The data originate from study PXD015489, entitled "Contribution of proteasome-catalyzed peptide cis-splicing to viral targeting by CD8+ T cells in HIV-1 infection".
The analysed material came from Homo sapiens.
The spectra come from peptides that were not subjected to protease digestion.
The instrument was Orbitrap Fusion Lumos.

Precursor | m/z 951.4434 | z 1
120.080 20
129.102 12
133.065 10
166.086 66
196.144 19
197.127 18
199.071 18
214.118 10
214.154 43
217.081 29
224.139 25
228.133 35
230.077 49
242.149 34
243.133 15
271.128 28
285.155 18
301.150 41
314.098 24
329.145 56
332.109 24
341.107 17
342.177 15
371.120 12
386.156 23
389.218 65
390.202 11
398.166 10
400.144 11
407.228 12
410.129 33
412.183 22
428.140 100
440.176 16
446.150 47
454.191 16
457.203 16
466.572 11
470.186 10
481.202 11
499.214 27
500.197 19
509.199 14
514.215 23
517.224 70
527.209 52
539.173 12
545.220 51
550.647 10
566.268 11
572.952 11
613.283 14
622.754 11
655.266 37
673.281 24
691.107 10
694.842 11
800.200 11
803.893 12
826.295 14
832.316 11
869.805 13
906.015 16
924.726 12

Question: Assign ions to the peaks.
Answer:
166.086  y1 +F
407.228  y3 +QL
217.081  b2 +SE
332.109  b3 +D
446.150  b5 +GG
545.220  b6 +V
673.281  b7 +Q
389.218  y3-H2O
371.120  b4-H2O
428.140  b5-H2O
527.209  b6-H2O
655.266  b7-H2O
517.224  a6
214.118  int. GGV
230.077  int. DGG
285.155  int. GVQ
329.145  int. DGGV
342.177  int. GGVQ
120.080  imm(F)

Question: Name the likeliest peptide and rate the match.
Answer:
#1 SEDGGVQLF (99%)